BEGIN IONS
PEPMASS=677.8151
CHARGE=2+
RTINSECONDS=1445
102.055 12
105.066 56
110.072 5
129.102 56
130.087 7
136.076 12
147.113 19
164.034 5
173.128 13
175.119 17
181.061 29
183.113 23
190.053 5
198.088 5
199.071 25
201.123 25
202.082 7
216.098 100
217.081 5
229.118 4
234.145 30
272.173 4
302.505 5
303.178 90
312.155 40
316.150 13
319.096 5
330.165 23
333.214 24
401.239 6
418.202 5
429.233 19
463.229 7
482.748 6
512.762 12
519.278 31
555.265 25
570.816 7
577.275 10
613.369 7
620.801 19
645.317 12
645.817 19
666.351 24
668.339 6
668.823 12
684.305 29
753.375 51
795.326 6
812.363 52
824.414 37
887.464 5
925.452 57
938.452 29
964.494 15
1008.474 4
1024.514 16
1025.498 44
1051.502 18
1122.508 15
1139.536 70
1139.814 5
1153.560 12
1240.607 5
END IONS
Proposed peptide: SQNSNASFGEVSK 0.99
Chemical formula: C55H87N17O23
Monoisotopic mass: 1353.6161 Da
Mass error: -0.3 ppm
Intensity explained: 44%
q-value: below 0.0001
Stretches of unproven order: S1-Q2, G9-E10
What each peak is: 147.113 is y1, 234.145 is y2, 333.214 is y3, 519.278 is y5, 666.351 is y6, 753.375 is y7, 824.414 is y8, 938.452 is y9, 1025.498 is y10, 1139.536 is y11, 216.098 is b2, 129.102 is y1-H2O, 130.087 is y1-NH3, 1008.474 is y10-NH3, 1122.508 is y11-NH3, 198.088 is b2-H2O, 199.071 is b2-NH3, 316.150 is int EVS, 102.055 is Imm-E
Likely also present: LSEVLQEHDQR, 2+, precursor 677.34. Ions: 175.119 is y1, 201.123 is b2, 303.178 is y2, 330.165 is b3, 418.202 is y3, 429.233 is b4, 555.265 is y4, 684.305 is y5, 812.363 is y6, 925.452 is y7, 1024.514 is y8, 1051.502 is b9, 1153.560 is y9

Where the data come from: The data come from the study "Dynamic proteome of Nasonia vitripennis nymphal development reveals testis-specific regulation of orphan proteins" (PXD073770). The biological source of the sample is Nasonia vitripennis. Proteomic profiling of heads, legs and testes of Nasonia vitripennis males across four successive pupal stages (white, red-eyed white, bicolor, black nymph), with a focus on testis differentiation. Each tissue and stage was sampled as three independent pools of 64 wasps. Enzyme used for proteolysis: trypsin. The measurements were made on Q Exactive HF.